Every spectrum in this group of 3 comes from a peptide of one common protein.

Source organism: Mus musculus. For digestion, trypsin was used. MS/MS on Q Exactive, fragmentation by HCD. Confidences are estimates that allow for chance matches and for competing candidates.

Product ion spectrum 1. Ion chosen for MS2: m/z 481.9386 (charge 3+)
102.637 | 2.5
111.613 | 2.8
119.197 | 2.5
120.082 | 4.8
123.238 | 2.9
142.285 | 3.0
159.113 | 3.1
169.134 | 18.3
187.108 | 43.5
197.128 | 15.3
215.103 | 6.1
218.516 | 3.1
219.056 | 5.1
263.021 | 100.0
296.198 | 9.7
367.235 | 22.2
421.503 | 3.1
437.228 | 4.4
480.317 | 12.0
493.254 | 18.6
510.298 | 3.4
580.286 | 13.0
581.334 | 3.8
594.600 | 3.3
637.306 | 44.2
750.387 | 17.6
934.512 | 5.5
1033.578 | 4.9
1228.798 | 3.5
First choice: DVPVVAILGSGGGFR (prob. 0.99)
Annotation:
493.254	y(5)
580.286	y(6)
637.306	y(7)
750.387	y(8)
934.512	y(10)
1033.578	y(11)
215.103	b(2)
510.298	b(5)
581.334	b(6)
187.108	a(2)
169.134	internal VP-CO
197.128	internal VP
296.198	internal VPV
367.235	internal PVVA
480.317	internal PVVAI
120.082	immonium F

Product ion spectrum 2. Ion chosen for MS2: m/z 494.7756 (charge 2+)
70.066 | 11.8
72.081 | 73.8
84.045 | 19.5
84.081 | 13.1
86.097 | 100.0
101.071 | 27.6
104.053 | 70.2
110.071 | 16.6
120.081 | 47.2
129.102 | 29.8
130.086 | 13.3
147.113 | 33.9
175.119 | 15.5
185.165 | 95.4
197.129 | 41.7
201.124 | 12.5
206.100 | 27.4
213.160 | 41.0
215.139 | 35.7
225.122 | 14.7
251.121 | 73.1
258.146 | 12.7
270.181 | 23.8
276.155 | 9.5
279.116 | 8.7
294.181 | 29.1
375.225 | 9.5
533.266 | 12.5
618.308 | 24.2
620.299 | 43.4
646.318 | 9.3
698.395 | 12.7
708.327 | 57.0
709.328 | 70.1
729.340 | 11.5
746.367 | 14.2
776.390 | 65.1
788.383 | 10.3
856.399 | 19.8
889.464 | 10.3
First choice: VLGVSGSQNK (prob. 0.99)
Annotation:
147.113	y(1)
533.266	y(5)
620.299	y(6)
776.390	y(8)
213.160	b(2)
270.181	b(3)
129.102	y(1)-H2O
130.086	y(1)-NH3
185.165	a(2)
72.081	immonium V
84.045	immonium Q-NH3
84.081	immonium K-NH3
86.097	immonium L/I
101.071	immonium Q

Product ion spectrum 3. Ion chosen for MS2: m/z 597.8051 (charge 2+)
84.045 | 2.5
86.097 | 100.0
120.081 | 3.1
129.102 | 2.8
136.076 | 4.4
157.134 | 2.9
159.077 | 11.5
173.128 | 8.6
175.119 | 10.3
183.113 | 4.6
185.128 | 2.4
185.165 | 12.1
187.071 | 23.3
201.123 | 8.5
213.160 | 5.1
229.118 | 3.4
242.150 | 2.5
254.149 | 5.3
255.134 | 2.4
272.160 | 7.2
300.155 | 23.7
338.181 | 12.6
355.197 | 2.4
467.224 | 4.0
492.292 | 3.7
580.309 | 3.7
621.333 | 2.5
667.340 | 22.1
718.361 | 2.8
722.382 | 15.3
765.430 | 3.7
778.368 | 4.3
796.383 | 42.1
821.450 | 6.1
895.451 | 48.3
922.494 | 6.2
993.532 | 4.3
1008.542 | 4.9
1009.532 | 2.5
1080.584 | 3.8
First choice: DAIVESIEYR (prob. 0.99)
Annotation:
175.119	y(1)
338.181	y(2)
467.224	y(3)
580.309	y(4)
667.340	y(5)
796.383	y(6)
895.451	y(7)
1008.542	y(8)
187.071	b(2)
300.155	b(3)
778.368	y(6)-H2O
159.077	a(2)
272.160	a(3)
157.134	internal AI-CO
185.128	internal AI
185.165	internal IV-CO
213.160	internal IV
229.118	internal VE
84.045	immonium E-H2O
86.097	immonium L/I
136.076	immonium Y
Probable co-eluting peptide: LSATVTEAFVR, 2+, precursor 597.33. Ions: b(2) 201.123, y(4) 492.292, y(5) 621.333, y(6) 722.382, y(7) 821.450, y(8) 922.494, y(9) 993.532

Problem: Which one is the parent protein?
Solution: Cytosolic phospholipase A2 (Pla2g4a, P47713).

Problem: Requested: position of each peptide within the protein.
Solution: DVPVVAILGSGGGFR (186-200), VLGVSGSQNK (404-413), DAIVESIEYR (709-718).

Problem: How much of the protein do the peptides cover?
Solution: 5% of the sequence (35 out of 748 residues).